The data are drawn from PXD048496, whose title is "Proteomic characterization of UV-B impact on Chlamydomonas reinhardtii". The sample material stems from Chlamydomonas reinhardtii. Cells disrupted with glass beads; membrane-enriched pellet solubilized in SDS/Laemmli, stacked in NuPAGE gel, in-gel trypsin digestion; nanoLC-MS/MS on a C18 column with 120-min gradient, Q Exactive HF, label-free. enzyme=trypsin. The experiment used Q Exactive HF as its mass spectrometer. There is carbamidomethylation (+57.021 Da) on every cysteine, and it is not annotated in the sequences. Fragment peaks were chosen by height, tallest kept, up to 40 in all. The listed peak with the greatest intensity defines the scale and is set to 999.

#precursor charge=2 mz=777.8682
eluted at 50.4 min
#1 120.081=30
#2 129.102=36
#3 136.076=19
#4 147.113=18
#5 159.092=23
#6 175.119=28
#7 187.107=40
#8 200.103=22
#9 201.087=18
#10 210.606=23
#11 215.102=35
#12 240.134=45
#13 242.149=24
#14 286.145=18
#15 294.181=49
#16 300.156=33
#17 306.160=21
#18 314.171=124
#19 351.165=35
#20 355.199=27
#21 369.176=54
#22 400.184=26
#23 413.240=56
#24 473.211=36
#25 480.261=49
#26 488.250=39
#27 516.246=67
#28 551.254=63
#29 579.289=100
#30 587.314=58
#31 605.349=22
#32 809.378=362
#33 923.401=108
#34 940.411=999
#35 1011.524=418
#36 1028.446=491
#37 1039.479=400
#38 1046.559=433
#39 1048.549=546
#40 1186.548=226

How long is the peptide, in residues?
Its length is 12 residues.

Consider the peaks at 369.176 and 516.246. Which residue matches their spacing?
The separation is 147.070, consistent with phenylalanine (F) at residue mass 147.068.

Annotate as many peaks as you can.
175.119 y1, 579.289 y4, 809.378 y6, 940.411 y7, 1039.479 y8, 1186.548 y9, 240.134 b2, 369.176 b3, 516.246 b4, 923.401 y7-NH3, 351.165 b3-H2O, 488.250 a4, 120.081 imm. F

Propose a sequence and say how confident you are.
(pyro)-QKEFVMTEFEQR (0.99)

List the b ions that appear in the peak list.
b2, b3 and b4.

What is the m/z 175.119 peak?
Identity of m/z 175.119: y1 - the last residue (R), charge 1+.